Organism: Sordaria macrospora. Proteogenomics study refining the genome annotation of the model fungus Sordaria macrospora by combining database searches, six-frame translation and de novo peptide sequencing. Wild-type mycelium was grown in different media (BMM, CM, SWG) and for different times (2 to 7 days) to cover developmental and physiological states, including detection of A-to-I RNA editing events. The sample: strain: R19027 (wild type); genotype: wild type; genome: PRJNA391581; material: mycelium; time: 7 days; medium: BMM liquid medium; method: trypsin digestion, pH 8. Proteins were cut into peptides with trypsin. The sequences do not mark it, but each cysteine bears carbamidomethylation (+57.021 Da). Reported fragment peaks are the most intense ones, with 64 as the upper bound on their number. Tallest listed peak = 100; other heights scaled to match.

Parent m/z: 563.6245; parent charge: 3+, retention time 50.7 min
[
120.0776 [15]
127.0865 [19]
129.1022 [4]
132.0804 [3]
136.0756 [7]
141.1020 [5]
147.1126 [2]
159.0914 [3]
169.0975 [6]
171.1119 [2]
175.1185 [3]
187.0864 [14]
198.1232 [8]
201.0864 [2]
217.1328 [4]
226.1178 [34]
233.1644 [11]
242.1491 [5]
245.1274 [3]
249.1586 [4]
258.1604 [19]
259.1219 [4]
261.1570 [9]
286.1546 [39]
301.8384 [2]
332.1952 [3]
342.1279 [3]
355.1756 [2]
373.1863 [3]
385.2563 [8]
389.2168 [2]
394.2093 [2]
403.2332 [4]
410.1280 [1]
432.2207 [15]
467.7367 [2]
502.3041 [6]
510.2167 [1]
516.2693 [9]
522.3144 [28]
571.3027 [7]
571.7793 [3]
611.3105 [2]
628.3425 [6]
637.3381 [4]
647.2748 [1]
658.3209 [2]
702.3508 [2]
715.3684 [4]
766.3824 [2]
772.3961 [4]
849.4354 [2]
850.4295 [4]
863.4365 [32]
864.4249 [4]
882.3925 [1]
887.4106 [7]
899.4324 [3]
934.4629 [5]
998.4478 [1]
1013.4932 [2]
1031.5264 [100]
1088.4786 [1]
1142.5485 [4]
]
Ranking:
- VWFPQPAPEDHPLR (0.99)
Chemical formula: C80H113N21O20
Theoretical neutral mass: 1687.8471 Da
Precursor mass error: +2.7 ppm
Intensity explained: 67%
Backbone bonds with an ion: 9 of 13
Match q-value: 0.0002
Source protein: Formate dehydrogenase (SMACR_02657, A0A8S9A2M9)
Position in protein: 357-370
Neutral mass: 1687.852 Da
Termini: one end was not made by the enzyme
Residues whose order the peaks leave open: V1-W2, F3-Q5, P12-L13
Labelled peaks: 141.10 -> int(PA-CO), 159.09 -> imm. W, 169.10 -> int(PA), 175.12 -> y1+, 198.12 -> int(PQ-CO), 217.13 -> int(FP-CO), 226.12 -> int(PQ), 245.13 -> int(FP), 258.16 -> a2+, 286.15 -> b2+, 342.13 -> int(PED), 373.19 -> int(FPQ), 385.26 -> y3+, 394.21 -> int(PQPA), 432.22 -> y7++, 467.74 -> y8++, 510.22 -> int(PAPED), 516.27 -> y9++, 522.31 -> y4+, 571.78 -> y10-NH3++, 637.34 -> y5+, 647.27 -> int(PAPEDH), 702.35 -> y12++, 766.38 -> y6+, 863.44 -> y7+, 934.46 -> y8+, 1031.53 -> y9+, 1142.55 -> y10-NH3+